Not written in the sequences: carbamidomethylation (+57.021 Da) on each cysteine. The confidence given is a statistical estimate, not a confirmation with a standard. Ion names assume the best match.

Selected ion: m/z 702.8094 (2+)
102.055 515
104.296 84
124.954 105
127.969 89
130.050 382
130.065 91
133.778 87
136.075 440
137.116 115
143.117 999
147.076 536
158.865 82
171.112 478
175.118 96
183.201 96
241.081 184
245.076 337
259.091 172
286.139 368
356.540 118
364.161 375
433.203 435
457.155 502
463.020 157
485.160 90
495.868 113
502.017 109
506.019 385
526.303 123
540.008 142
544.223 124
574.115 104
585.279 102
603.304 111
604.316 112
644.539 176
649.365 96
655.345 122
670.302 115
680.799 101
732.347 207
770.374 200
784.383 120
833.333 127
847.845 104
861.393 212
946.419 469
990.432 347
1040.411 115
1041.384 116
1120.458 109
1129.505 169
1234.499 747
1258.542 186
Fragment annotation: 175.12 y1+ +R, 433.20 y3+ +EE, 603.30 y5+ +AV, 732.35 y6+ +E, 861.39 y7+ +E, 990.43 y8+ +E, 1234.50 y10+ +DE, 171.11 b2+ +AV, 286.14 b3+ +D, 544.22 b5+ +EE, 143.12 a2+, 102.06 Imm-E
Possible peptides:
1. AVDEEEEAVEER - confident, 99%
Molecular formula: C56H89N15O27
Mass error: -0.7 ppm
Share of listed intensity explained: 38%
Cleavages seen: 8 of 11
Protein: DNA polymerase theta (POLQ, O75417)
Position in protein: 845-856
Neutral mass: 1403.604 Da

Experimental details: The material is from Homo sapiens. Sample conditions: material: cells; strain: 143B.TK- and its rho0 derivative (mixed); method: SILAC labelling, Q Exactive; silac mix: rho0 cells versus parental 143B.TK- cells; fraction: pH 3. The sample was digested using trypsin. MS/MS fragmentation: HCD.